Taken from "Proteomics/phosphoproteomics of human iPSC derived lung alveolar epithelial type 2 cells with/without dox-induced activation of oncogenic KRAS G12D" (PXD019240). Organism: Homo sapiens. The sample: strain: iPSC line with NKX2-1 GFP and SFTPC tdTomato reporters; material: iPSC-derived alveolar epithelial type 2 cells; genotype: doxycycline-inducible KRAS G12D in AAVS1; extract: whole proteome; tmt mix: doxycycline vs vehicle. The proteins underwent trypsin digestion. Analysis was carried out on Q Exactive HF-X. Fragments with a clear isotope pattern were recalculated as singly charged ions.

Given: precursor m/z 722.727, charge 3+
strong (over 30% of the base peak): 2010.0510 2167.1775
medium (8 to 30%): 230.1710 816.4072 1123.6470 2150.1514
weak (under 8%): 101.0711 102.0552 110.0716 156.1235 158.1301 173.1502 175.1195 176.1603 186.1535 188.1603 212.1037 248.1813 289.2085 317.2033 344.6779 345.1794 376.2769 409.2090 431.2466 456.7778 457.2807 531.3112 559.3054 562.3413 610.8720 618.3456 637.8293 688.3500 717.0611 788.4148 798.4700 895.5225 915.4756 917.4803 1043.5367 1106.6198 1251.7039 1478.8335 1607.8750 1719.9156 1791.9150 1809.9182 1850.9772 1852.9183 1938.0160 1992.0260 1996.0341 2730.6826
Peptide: (tmt)-SNQEQVQPGGPPRGEK(tmt)
Conf.: 99%
Could also be: none
Modifications: a TMT 6/10/11-plex tag on the N-terminus and a TMT 6/10/11-plex tag on K16 | Molecular formula: C86[13C]8H154N26[15N]2O30 | Matched intensity: 37% | Bond coverage: 10 of 15 | Protein match: 3'-5' exoribonuclease HELZ2 (HELZ2, Q9BYK8) | Organism: Homo sapiens | Measured neutral mass: 2165.159 Da | Residues whose order the peaks leave open: P8-G10, P11-R13, G14-E15
Annotated peaks:
ion	m/z
intact tag	230.1710
y(9)	1123.6470
b(5)	816.4072
y(9)-17	1106.6198
y(6)-17	895.5225
b(4)	688.3500
b(7)	1043.5367
y(1)	376.2769
b(6)	915.4756
immonium Q	101.0711
y(10)	1251.7039
b(3)	559.3054
y(5)-17	798.4700
b(1)	317.2033
y(12)	1478.8335
b(2)	431.2466
y(13)	1607.8750
a(3)	531.3112
immonium E	102.0552
a(1)	289.2085
a(5)	788.4148
y(3)	562.3413
y(6)^2+ isotope	457.2807
PGG internal	212.1037
y(6)^2+	456.7778